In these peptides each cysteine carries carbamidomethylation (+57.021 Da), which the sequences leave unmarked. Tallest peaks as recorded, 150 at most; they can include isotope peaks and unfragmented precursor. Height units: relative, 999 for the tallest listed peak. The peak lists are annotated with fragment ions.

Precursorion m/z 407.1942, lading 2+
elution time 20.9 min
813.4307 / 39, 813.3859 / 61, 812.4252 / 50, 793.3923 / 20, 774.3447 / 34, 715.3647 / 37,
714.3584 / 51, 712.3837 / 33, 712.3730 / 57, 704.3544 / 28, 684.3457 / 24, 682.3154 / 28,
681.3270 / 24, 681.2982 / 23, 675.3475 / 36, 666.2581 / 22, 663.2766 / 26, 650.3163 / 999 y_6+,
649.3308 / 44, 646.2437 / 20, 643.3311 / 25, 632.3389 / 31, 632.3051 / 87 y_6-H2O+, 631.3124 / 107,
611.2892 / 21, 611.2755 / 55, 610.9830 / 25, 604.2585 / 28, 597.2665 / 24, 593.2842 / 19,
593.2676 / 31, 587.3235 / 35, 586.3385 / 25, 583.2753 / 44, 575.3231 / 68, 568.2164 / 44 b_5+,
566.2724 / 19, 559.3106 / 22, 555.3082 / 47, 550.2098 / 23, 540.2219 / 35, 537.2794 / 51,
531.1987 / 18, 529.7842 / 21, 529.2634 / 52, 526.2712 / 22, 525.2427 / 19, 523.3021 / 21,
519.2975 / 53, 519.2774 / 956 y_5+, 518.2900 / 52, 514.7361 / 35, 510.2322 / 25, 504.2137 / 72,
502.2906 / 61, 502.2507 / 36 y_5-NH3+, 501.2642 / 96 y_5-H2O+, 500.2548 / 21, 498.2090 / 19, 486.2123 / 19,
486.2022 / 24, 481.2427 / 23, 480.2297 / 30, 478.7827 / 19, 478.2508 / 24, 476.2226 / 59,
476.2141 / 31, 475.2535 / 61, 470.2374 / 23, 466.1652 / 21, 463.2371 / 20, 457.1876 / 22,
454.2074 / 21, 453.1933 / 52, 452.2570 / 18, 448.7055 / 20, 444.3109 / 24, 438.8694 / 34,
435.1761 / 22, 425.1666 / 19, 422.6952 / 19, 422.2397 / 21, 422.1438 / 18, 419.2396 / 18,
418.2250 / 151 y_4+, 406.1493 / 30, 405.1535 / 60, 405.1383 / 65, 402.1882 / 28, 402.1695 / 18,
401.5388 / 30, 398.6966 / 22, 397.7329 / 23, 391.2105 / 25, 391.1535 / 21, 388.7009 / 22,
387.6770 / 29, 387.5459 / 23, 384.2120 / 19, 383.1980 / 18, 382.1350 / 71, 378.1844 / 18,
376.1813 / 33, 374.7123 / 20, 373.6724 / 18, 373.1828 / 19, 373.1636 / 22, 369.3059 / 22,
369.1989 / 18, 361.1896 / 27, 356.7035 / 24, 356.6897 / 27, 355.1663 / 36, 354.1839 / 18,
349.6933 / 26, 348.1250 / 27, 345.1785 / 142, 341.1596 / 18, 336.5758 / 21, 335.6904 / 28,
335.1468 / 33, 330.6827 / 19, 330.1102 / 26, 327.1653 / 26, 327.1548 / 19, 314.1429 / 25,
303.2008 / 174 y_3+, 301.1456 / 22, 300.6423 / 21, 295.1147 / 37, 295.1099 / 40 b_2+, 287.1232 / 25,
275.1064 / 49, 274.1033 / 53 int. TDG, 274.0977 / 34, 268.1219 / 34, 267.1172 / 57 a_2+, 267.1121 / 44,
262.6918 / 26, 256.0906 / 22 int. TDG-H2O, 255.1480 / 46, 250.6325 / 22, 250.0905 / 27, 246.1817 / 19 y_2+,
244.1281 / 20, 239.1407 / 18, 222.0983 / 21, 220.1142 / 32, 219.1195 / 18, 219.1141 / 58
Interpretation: YMTDGVK (99%)
PTMs: none
Chemical formula: C35H56N8O12S
Matched intensity: 39%
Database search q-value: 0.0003
Measured neutral mass: 812.374 Da

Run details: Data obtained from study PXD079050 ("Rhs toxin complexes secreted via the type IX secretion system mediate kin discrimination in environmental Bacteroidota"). Taxon: Chryseobacterium nematophagum. Conditions of this sample: material: culture supernatant (secreted proteins); time: overnight culture; extract: TCA precipitation. Digested with trypsin. The measurements were made on timsTOF HT.